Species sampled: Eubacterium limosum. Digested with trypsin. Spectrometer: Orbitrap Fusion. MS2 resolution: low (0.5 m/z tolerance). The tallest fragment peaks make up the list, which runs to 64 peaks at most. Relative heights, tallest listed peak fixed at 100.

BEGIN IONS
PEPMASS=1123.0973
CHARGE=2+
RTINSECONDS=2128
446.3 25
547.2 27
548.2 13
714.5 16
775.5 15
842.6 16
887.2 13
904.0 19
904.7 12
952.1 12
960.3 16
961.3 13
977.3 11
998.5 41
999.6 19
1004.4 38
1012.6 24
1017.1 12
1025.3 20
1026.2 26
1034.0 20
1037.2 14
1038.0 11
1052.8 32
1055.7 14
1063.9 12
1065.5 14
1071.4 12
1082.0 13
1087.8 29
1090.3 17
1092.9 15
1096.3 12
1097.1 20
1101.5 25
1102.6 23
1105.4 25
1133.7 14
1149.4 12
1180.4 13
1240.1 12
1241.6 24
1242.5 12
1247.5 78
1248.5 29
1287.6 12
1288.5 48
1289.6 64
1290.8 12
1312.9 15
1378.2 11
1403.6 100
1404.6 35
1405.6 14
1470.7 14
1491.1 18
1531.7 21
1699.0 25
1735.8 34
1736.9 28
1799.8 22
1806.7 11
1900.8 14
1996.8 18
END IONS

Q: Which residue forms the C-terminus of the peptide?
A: R = arginine.

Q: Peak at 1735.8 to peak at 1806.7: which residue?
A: Between the peaks lies a gap of 70.9, matching alanine (A), for which the residue mass is 71.0.

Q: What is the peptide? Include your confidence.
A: IVIIAGFQGVNENDDITTLGR (confidence 0.99)

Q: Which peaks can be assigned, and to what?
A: y4 446.3; y5 547.2; y7 775.5; y9 1004.4; y11 1247.5; y13 1403.6; y14 1531.7; y16 1735.8; y17 1806.7; y17^2 904.0; y19^2 1017.1; b7 714.5; b8 842.6; b10 998.5; b12 1241.6; b14 1470.7; b17 1799.8; b18 1900.8; y5 13C 548.2; b10 13C 999.6; b12 13C 1242.5; y11 13C 1248.5; y13 13C 1404.6; y16 13C 1736.9